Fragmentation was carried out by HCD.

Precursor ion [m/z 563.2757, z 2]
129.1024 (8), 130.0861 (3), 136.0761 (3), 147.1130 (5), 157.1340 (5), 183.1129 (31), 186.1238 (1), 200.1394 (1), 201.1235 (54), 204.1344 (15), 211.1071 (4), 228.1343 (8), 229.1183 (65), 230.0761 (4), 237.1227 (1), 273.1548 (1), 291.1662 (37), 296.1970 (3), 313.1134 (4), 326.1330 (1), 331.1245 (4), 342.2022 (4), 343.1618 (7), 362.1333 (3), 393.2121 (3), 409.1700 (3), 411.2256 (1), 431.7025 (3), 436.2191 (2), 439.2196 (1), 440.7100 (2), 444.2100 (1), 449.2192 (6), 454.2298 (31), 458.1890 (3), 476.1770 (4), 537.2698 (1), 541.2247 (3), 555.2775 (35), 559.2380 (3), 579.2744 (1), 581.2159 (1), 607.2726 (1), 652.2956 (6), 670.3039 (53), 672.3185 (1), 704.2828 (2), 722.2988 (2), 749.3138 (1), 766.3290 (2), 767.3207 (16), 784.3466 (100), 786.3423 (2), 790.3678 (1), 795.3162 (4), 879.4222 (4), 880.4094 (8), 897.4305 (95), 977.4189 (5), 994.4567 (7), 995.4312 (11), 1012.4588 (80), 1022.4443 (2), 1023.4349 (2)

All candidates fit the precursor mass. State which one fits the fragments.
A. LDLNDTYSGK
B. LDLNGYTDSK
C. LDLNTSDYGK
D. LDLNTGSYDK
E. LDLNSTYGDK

A, LDLNDTYSGK. Matched b and y ions by option: 13 for A, 8 for B, 9 for C, 8 for D and 8 for E.

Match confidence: very high, 99%
Identified fragments: 129.1024 (y1-H2O); 130.0861 (y1-NH3); 136.0761 (imm(Y)); 147.1130 (y1); 186.1238 (y2-H2O); 200.1394 (internal LN-CO); 201.1235 (a2); 204.1344 (y2); 211.1071 (b2-H2O); 228.1343 (internal LN); 229.1183 (b2); 230.0761 (internal ND); 273.1548 (y3-H2O); 291.1662 (y3); 313.1134 (internal NDT-H2O); 331.1245 (internal NDT); 342.2022 (b3); 343.1618 (internal DLN); 409.1700 (internal TYSG); 436.2191 (y4-H2O); 439.2196 (b4-NH3); 440.7100 (y8-NH3²⁺); 444.2100 (internal LNDT); 449.2192 (y8²⁺); 454.2298 (y4); 458.1890 (internal DLND); 537.2698 (y5-H2O); 555.2775 (y5); 652.2956 (y6-H2O); 670.3039 (y6); 672.3185 (b6); 766.3290 (y7-H2O); 767.3207 (y7-NH3); 784.3466 (y7); 879.4222 (y8-H2O); 880.4094 (y8-NH3); 897.4305 (y8); 994.4567 (y9-H2O); 995.4312 (y9-NH3); 1012.4588 (y9)